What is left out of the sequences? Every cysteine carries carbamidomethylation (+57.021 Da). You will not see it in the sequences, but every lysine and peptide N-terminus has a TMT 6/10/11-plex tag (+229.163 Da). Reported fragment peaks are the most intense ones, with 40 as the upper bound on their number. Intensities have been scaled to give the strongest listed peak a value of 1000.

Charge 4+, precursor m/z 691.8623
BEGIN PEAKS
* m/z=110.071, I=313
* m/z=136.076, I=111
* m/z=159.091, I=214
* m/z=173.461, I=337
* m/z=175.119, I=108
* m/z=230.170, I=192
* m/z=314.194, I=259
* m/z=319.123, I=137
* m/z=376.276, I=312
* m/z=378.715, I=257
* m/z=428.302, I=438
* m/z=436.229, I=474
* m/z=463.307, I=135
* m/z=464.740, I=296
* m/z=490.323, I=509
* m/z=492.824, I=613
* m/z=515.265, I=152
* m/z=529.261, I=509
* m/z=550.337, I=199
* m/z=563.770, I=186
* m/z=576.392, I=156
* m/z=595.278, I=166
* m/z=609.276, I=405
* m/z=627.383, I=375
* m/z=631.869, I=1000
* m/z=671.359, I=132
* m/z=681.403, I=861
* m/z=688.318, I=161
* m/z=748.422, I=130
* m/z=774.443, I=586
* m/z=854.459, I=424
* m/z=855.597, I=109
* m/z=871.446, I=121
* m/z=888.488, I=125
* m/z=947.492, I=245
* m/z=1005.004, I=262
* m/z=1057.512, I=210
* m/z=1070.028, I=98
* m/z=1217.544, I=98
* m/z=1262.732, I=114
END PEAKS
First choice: LFHEDGECWVYDEPLLKR
Probability: 99%
Formula: C121[13C]8H192N28[15N]2O35S
Theoretical neutral mass: 2763.4096 Da
Matched intensity: 81%
Backbone bonds with an ion: 13 of 17
Protein: Oxysterol-binding protein-related protein 9 (OSBPL9, Q96SU4)
Position in protein: 713-730
Fragment matches: y1 = 175.119 | y5 = 855.597 | y5²⁺ = 428.302 | y6²⁺ = 492.824 | y7²⁺ = 550.337 | y8 = 1262.732 | y8²⁺ = 631.869 | y9²⁺ = 681.403 | y10²⁺ = 774.443 | y11²⁺ = 854.459 | y13²⁺ = 947.492 | y14²⁺ = 1005.004 | b2 = 490.323 | b3 = 627.383 | b3²⁺ = 314.194 | b4²⁺ = 378.715 | b5 = 871.446 | b5²⁺ = 436.229 | b6²⁺ = 464.740 | b7 = 1057.512 | b7²⁺ = 529.261 | b8 = 1217.544 | b8²⁺ = 609.276 | imm H = 110.071 | imm Y = 136.076 | imm W = 159.091 | intact tag = 230.170

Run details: Organism: Homo sapiens. Proteins were digested with trypsin. Acquired on Orbitrap Fusion with HCD.